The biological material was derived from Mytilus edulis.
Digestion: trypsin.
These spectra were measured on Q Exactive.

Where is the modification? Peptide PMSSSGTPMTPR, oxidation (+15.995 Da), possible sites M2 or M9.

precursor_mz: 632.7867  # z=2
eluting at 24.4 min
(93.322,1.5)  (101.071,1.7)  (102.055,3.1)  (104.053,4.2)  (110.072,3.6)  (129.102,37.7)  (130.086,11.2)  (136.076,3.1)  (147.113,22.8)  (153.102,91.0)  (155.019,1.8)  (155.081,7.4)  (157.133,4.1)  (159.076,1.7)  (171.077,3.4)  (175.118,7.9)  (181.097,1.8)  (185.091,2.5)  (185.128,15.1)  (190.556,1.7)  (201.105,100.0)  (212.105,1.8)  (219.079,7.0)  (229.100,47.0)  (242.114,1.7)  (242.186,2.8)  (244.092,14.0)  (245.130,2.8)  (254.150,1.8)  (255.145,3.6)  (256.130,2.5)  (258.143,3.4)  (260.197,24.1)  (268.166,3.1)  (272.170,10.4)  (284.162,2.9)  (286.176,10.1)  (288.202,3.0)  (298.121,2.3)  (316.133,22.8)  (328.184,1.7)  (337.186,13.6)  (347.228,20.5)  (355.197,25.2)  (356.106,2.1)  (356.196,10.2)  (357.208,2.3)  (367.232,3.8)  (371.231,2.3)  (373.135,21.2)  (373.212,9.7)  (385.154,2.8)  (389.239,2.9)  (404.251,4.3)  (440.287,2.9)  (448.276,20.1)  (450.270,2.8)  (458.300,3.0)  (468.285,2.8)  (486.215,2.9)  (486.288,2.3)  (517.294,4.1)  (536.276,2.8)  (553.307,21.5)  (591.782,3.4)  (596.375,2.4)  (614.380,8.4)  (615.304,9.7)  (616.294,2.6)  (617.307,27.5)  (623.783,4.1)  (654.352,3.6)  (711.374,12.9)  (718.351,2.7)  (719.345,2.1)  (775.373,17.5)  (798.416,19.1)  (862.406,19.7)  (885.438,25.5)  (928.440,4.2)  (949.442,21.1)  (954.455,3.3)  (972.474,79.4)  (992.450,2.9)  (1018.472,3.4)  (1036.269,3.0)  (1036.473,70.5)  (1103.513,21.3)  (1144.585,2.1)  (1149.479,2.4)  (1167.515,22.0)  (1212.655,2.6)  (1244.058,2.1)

Looking at b2 at 229.100, y5 at 617.307 and y10 at 1036.473, the match is with M9, not with M2. Site = M9; peptide = PMSSSGTPM(+15.99)TPR.

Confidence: 0.98
Fragment ions:
mz,ion
104.053,imm M
175.118,y1
201.105,a2
229.100,b2
255.145,y2-NH3
256.130,internal GTP
272.170,y2
298.121,b3-H2O
316.133,b3
356.196,y3-NH3
385.154,b4-H2O
553.307,y5-CH4SO
617.307,y5
623.783,parent-H2O++
654.352,y6-CH4SO
711.374,y7-CH4SO
718.351,y6
775.373,y7
862.406,y8
885.438,y9-CH4SO
949.442,y9
972.474,y10-CH4SO
1018.472,y10-H2O
1036.473,y10
1103.513,y11-CH4SO
1167.515,y11